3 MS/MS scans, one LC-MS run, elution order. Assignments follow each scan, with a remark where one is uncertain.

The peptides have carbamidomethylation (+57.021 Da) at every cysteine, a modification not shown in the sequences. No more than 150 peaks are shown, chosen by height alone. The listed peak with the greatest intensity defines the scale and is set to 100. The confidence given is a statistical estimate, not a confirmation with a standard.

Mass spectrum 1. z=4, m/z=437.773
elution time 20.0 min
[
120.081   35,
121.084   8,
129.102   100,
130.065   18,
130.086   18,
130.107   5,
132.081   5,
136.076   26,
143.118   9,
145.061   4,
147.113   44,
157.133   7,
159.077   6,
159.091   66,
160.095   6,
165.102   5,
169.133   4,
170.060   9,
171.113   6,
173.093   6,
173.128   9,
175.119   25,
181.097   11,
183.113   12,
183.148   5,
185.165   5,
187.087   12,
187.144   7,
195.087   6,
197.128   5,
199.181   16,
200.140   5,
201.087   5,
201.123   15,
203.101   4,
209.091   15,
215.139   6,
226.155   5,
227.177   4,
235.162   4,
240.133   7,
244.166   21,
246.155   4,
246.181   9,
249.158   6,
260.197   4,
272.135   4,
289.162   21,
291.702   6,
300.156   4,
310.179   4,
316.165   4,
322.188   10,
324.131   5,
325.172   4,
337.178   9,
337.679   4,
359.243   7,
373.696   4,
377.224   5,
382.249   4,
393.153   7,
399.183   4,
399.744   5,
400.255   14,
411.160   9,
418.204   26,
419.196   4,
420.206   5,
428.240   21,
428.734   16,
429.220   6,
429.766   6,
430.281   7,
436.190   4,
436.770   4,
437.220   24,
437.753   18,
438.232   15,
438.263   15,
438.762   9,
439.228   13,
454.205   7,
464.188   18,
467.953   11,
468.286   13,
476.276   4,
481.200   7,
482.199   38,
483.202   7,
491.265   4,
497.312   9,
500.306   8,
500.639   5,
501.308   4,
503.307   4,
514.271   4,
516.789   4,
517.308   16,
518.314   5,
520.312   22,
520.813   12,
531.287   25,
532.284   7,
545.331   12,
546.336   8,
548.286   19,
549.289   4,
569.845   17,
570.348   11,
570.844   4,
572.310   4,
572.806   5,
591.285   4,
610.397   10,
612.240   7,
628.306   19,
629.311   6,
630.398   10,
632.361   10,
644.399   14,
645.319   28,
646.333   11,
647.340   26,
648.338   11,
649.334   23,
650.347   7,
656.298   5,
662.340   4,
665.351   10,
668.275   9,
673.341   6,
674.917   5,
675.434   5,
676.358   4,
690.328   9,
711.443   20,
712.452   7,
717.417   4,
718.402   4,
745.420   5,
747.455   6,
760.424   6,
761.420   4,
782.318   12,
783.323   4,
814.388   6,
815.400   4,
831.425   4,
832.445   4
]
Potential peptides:
#1 ATKVPLVAEKPLKEPK 99%
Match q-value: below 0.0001
Protein's organism: Homo sapiens
Matched peaks: 129.102 [y1-H2O], 130.086 [y1-NH3], 130.107 [y1-H2O M+1], 147.113 [y1], 173.093 [b2], 226.155 [y2-H2O], 244.166 [y2], 249.158 [b5²⁺], 382.249 [b4-H2O], 400.255 [b4], 476.276 [y8-NH3²⁺], 497.312 [b5], 520.312 [y9²⁺], 520.813 [y9²⁺ M+1], 569.845 [y10²⁺], 570.348 [y10²⁺ M+1], 570.844 [y10²⁺ M+2], 610.397 [b6], 674.917 [y12²⁺], 711.443 [y6], 712.452 [y6 M+1]
Probably mixed in: HGESAWNLENR, charge 3, m/z 438.21; its peaks: 175.119 [y1], 195.087 [b2], 289.162 [y2], 324.131 [b3], 411.160 [b4], 418.204 [y3], 482.199 [b5], 531.287 [y4], 782.318 [b7]

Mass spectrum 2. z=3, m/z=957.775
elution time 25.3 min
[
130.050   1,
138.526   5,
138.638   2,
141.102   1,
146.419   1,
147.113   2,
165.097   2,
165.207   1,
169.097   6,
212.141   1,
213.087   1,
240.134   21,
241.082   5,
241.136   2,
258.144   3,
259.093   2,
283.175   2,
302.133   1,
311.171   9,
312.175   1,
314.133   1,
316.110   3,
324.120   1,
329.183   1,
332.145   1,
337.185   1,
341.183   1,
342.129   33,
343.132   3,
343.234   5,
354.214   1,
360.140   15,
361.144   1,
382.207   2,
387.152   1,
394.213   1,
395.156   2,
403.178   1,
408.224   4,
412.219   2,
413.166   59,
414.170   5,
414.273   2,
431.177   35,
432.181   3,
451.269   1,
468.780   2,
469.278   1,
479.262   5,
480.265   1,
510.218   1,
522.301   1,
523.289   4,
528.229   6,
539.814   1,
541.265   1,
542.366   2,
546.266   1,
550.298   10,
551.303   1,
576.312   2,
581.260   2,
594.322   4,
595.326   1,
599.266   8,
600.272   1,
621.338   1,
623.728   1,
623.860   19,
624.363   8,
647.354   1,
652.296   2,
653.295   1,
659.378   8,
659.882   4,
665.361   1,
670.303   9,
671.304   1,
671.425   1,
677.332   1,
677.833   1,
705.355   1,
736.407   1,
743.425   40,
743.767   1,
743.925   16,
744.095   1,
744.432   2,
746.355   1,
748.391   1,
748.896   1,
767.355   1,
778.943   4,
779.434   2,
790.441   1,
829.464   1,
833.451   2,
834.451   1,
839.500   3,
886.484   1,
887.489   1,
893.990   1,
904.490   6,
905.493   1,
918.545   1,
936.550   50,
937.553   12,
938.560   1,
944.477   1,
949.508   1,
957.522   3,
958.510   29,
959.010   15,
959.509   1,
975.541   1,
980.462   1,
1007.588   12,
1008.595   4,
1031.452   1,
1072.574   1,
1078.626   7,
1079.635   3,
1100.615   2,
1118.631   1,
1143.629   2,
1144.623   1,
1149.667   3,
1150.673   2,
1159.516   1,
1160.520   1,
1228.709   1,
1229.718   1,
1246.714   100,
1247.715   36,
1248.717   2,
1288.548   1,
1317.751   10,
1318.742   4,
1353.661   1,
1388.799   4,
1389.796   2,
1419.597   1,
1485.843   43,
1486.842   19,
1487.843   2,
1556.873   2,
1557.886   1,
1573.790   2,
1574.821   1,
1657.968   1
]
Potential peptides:
#1 EEKKAAAPAPEEEMDECEQALAAEPK 60%
Matched peaks: 147.113 [y1], 241.082 [b2-H2O], 258.144 [b4²⁺], 259.093 [b2], 329.183 [b6²⁺], 975.541 [b10-H2O]

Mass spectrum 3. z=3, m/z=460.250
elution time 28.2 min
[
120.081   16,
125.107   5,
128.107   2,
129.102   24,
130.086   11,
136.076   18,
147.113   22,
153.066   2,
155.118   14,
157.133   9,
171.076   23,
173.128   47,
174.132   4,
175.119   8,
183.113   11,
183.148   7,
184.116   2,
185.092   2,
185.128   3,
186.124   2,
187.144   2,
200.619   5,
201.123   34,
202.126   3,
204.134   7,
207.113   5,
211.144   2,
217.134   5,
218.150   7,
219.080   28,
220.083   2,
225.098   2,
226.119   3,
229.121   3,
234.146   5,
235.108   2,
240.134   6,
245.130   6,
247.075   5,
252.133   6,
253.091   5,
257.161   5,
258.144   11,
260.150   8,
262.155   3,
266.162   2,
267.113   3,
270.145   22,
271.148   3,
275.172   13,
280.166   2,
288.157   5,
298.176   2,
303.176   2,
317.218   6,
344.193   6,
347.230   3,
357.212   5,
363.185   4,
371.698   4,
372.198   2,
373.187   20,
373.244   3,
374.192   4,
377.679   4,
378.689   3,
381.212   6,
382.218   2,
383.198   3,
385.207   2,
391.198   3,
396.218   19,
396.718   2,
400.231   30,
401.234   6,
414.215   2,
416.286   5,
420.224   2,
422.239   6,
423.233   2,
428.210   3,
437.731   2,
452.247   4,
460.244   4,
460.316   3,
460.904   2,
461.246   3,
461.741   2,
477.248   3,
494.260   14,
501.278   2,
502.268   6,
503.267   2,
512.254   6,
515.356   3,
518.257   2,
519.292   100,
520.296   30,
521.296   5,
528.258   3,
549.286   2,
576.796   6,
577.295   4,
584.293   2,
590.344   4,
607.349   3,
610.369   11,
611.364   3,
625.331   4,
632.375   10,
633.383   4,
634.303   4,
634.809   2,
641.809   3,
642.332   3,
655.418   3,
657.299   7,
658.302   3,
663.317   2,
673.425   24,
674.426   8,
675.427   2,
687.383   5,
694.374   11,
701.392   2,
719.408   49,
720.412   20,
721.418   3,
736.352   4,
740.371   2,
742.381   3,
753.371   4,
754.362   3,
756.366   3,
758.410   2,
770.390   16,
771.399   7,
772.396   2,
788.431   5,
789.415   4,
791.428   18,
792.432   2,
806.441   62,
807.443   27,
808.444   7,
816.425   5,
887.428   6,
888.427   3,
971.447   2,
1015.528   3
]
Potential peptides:
#1 KQYVLENKNDK 95%
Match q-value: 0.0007
Protein's organism: Homo sapiens
Matched peaks: 120.081 [b2-H2O²⁺], 129.102 [y1-H2O], 130.086 [y1-NH3], 136.076 [immonium Y], 147.113 [y1], 240.134 [b2-NH3], 257.161 [b2], 260.150 [b4²⁺], 381.212 [b6²⁺], 391.198 [int QYV], 420.224 [b3], 501.278 [b4-H2O], 502.268 [b4-NH3], 503.267 [b4-NH3 M+1], 519.292 [b4], 520.296 [b4 M+1], 521.296 [b4 M+2], 632.375 [b5], 633.383 [b5 M+1]
Probably mixed in: LSSLPFQK, charge 2, m/z 460.27; its peaks: 201.123 [b2], 275.172 [y2], 288.157 [b3], 422.239 [y3], 719.408 [y6], 806.441 [y7]

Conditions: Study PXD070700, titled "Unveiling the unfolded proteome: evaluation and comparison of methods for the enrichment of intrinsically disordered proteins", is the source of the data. This one is from Homo sapiens. Sample details: strain: MDA-MB-231; material: cells; health: breast adenocarcinoma; medium: DMEM with 10% fetal bovine serum. Digestion enzyme: trypsin. The mass spectrometer used was Orbitrap Exploris 240, with HCD as the fragmentation method.